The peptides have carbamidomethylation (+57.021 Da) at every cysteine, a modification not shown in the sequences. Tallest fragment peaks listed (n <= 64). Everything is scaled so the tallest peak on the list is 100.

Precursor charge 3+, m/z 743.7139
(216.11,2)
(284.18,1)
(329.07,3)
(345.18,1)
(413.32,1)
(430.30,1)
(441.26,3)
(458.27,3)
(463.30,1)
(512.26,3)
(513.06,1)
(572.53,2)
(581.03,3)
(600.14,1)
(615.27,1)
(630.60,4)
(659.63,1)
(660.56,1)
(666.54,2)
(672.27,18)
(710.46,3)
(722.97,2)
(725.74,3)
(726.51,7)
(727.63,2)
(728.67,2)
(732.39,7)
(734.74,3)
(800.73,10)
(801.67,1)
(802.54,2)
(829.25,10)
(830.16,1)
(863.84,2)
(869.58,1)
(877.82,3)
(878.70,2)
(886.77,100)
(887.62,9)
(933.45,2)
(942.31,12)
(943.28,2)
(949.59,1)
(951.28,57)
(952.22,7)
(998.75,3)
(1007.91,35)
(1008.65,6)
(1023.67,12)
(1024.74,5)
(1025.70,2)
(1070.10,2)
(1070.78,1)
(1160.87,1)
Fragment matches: y10 at 1023.67, y10^2 at 512.26, y11^2 at 581.03, y12^2 at 630.60, y15^2 at 800.73, y16^2 at 829.25, y17^2 at 886.77, y18^2 at 951.28, y19^2 at 1007.91, b2 at 216.11, b3 at 329.07, b4 at 458.27, y19-H2O^2 at 998.75, b4-NH3 at 441.26, y18-H2O^2 or a9 at 942.31, y10 13C at 1024.74
Top candidate: TNLENGN[Deamidated]PEVHPGPTLLNVGR, possible, 45%; or TNLEN[Deamidated]GNPEVHPGPTLLNVGR, possible, 40%
Localization is not certain.
From protein: 6-phosphogluconate dehydrogenase, decarboxylating (NWMN_2201, A0A0H3KID5); Species: Staphylococcus aureus; Observed mass: 2228.120 Da

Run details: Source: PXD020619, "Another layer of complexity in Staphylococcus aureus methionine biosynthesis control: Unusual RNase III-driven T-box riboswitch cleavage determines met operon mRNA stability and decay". Source species: Staphylococcus aureus subsp. aureus str. Newman. Sample details: strain: Newman; material: cells; medium: chemically defined medium without methionine; treatment: methionine addition after methionine deprivation; dose: 10 mM methionine. Enzyme used for proteolysis: trypsin. Fragments were measured at unit resolution, so match them within 0.5 m/z.